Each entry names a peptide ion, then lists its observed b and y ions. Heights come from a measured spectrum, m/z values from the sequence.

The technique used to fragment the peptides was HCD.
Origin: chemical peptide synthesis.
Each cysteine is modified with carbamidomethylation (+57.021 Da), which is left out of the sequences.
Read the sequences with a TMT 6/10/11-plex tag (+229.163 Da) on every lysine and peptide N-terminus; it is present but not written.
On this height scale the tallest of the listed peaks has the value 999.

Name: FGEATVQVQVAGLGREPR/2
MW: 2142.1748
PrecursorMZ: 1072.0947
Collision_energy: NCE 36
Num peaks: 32
175.119 190 y1
272.172 999 y2
377.239 160 b1
401.214 70 y3
434.260 80 b2
557.315 20 y4
563.303 360 b3
614.337 50 y5
634.340 200 b4
735.387 280 b5
755.428 40 y14^2
784.442 60 y7
790.947 210 y15^2
834.456 180 b6
855.480 120 y8
871.991 60 b15^2
883.979 70 y17^2
936.512 180 b16^2
954.548 70 y9
962.514 270 b7
985.039 90 b17^2
1061.583 190 b8
1082.607 70 y10
1181.675 50 y11
1189.641 150 b9
1288.710 120 b10
1309.734 110 y12
1359.747 70 b11
1408.802 50 y13
1580.887 60 y15
1742.975 50 b15
1872.018 110 b16

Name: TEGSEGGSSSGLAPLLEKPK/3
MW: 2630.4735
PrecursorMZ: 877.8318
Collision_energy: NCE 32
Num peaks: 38
331.218 70 b1
376.276 60 y1
415.797 250 y3^2
460.260 130 b2
473.328 629 y2
480.318 90 y4^2
517.282 30 b3
536.860 110 y5^2
593.402 20 y6^2
604.314 70 b4
641.929 999 y7^2
677.447 280 y8^2
733.357 120 b5
733.989 40 y9^2
762.500 50 y10^2
790.378 40 b6
806.016 40 y11^2
830.586 120 y3
847.399 90 b7
849.532 20 y12^2
893.048 20 y13^2
921.559 20 y14^2
934.432 60 b8
950.069 50 y15^2
959.629 130 y4
1014.591 10 y16^2
1021.464 40 b9
1058.107 20 y17^2
1072.713 90 y5
1080.083 190 b18^2
1086.617 40 y18^2
1108.496 30 b10
1151.139 20 y19^2
1165.517 160 b11
1278.601 80 b12
1282.850 250 y7
1349.638 150 b13
1353.887 30 y8

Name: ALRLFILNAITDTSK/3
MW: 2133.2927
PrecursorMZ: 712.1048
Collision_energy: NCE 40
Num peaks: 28
285.700 90 b3^2
301.207 50 b1
376.276 959 y1
414.291 40 b2
415.776 160 b5^2
463.308 280 y2
472.318 160 b6^2
528.860 250 b7^2
564.355 539 y3
570.393 40 b3
585.882 999 b8^2
621.400 539 b9^2
677.942 100 b10^2
679.382 300 y4
728.466 20 b11^2
780.430 699 y5
785.980 120 b12^2
830.545 80 b5
893.514 180 y6
943.629 90 b6
964.551 80 y7
1056.713 100 b7
1078.594 70 y8
1170.756 190 b8
1191.678 30 y9
1241.793 130 b9
1354.877 40 b10
1570.952 50 b12

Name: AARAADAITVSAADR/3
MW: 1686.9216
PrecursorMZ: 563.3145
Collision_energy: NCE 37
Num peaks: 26
175.119 460 y1
264.676 90 b3^2
300.195 10 b4^2
301.207 20 b1
335.714 10 b5^2
361.183 30 y3
372.244 20 b2
393.227 999 b6^2
428.746 110 b7^2
432.220 50 y4
485.288 120 b8^2
519.252 190 y5
535.811 220 b9^2
585.346 100 b10^2
618.321 150 y6
628.862 170 b11^2
664.380 70 b12^2
699.899 50 b13^2
719.368 240 y7
757.412 190 b14^2
785.447 30 b6
832.452 70 y8
856.484 30 b7
903.489 250 y9
969.568 30 b8
1018.516 20 y10

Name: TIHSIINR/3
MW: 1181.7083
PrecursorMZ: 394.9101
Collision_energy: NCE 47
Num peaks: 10
175.119 330 y1
289.162 90 y2
291.184 40 b3^2
331.218 999 b1
334.700 20 b4^2
402.246 150 y3
444.302 380 b2
515.330 50 y4
581.361 10 b3
602.362 70 y5

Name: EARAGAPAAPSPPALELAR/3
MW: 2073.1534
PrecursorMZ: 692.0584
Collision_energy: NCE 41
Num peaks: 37
175.119 509 y1
246.156 70 y2
293.679 90 b3^2
357.708 70 b5^2
385.232 380 y7^2
393.227 160 b6^2
430.250 50 b2
433.758 849 y8^2
441.753 320 b7^2
477.274 649 y9^2
488.283 120 y4
512.790 609 b9^2
561.319 200 y11^2
586.351 30 b3
596.838 30 y12^2
601.367 190 y5
604.833 549 b11^2
653.359 50 b12^2
672.404 270 y6
701.886 30 b13^2
714.410 40 b5
737.404 240 b14^2
769.457 999 y7
785.447 100 b6
793.946 50 b15^2
858.481 180 y18^2
866.509 619 y8
882.500 20 b7
950.528 20 b18^2
953.537 450 b8
1024.574 210 b9
1050.594 519 y10
1121.626 90 b10
1192.668 50 y12
1208.658 80 b11
1289.721 80 y13
1417.780 20 y15

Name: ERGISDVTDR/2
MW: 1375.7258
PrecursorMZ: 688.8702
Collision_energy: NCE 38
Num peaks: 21
175.119 999 y1
290.146 30 y2
359.213 60 b1
391.194 30 y3
444.243 210 b6^2
490.262 559 y4
493.777 40 b7^2
509.767 130 y9^2
515.314 70 b2
544.301 30 b8^2
572.335 10 b3
601.814 270 b9^2
605.289 10 y5
685.419 10 b4
692.321 20 y6
772.451 20 b5
805.405 20 y7
862.427 90 y8
887.478 380 b6
986.547 20 b7
1202.621 240 b9

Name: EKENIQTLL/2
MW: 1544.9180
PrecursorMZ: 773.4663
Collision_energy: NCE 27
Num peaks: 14
245.186 20 y2
346.234 20 y3
359.213 30 b1
474.292 20 y4
480.282 60 b4^2
536.824 140 b5^2
600.853 549 b6^2
651.377 839 b7^2
707.919 999 b8^2
845.513 20 b3
959.556 20 b4
1072.640 50 b5
1187.720 10 y8
1200.699 40 b6